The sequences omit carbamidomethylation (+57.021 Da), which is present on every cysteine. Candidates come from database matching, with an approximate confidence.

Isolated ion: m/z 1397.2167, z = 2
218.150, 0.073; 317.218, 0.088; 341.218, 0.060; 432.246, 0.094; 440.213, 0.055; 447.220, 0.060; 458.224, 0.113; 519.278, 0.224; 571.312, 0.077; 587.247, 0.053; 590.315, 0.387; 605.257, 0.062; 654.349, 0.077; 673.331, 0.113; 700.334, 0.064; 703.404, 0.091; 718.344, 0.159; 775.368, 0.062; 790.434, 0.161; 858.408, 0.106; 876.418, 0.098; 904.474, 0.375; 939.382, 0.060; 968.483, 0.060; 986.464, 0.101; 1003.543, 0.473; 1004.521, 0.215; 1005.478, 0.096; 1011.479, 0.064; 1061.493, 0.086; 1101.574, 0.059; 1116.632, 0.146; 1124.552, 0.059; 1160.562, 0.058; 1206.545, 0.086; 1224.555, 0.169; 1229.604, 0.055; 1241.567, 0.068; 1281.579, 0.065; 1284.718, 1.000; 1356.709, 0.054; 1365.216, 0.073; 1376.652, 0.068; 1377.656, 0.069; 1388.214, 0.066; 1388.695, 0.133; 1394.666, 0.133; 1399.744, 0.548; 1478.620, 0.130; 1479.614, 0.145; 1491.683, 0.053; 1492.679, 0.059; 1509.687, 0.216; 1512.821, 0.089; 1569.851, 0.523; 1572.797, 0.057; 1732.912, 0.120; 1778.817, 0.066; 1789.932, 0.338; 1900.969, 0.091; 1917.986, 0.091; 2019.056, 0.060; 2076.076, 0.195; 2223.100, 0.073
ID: LSGEALM(+15.99)GTQGYGIDPAIVNSIASDVAK
Posterior probability: 90%
Close rivals: nothing close
Modified residues: oxidation on M7
Monoisotopic mass: 2792.3902 Da
Error: +10.2 ppm
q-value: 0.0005
Precursor neutral mass: 2792.419 Da
Residues the ladder does not order: L1-A5, P16-A17, A27-K28
Ion assignments: 218.150 [y2], 317.218 [y3], 432.246 [y4], 440.213 [b5-H2O], 458.224 [b5], 519.278 [y5], 571.312 [b6], 590.315 [y6], 654.349 [b7-CH4SO], 700.334 [b7-H2O], 703.404 [y7], 718.344 [b7], 775.368 [b8], 790.434 [y8], 858.408 [b9-H2O], 876.418 [b9], 904.474 [y9], 986.464 [b10-H2O], 1003.543 [y10], 1061.493 [b11], 1116.632 [y11], 1160.562 [b12-CH4SO], 1206.545 [b12-H2O], 1224.555 [b12], 1281.579 [b13], 1284.718 [y13], 1376.652 [b14-H2O], 1377.656 [b14-H2O isotope], 1388.695 [p-NH3++], 1394.666 [b14], 1399.744 [y14], 1491.683 [b15-H2O], 1492.679 [b15-NH3], 1509.687 [b15], 1512.821 [y15], 1569.851 [y16], 1732.912 [y17], 1789.932 [y18], 1900.969 [y19-NH3], 1917.986 [y19], 2019.056 [y20], 2076.076 [y21], 2223.100 [y22]

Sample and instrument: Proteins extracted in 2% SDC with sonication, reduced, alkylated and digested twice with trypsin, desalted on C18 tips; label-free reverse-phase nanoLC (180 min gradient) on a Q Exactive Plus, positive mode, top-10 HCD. Sample details: organism: Synechococcus; treatment: cyanophage infection. Digestion protease: trypsin. The peptide ions were fragmented by HCD.